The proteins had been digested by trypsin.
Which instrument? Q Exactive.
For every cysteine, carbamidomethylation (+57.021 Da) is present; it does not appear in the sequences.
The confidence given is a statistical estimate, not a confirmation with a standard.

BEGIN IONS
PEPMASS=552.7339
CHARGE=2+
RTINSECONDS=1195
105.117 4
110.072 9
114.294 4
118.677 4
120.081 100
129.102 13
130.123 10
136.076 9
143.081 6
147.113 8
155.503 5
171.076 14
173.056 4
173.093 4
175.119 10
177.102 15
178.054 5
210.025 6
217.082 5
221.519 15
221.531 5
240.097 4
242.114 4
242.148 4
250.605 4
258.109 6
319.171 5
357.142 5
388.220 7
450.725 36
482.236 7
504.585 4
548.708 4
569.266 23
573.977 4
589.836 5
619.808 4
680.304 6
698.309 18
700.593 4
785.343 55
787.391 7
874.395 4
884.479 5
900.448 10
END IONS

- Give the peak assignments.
  175.119 -> y1; 319.171 -> y3; 482.236 -> y4; 569.266 -> y5; 698.309 -> y6; 785.343 -> y7; 173.056 -> b2; 680.304 -> y6-H2O; 217.082 -> int(SE); 120.081 -> immonium F; 136.076 -> immonium Y

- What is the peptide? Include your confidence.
  DGFSESYGSR (0.99)

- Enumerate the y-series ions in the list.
  y1, y3, y4, y5, y6 and y7.

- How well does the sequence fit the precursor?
  +1.2 ppm, based on a calculated m/z of 552.7333.

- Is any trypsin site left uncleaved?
  No site was missed.

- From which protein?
  Collagen alpha-5(VI) chain (COL6A5, A8TX70), residues 324 to 333.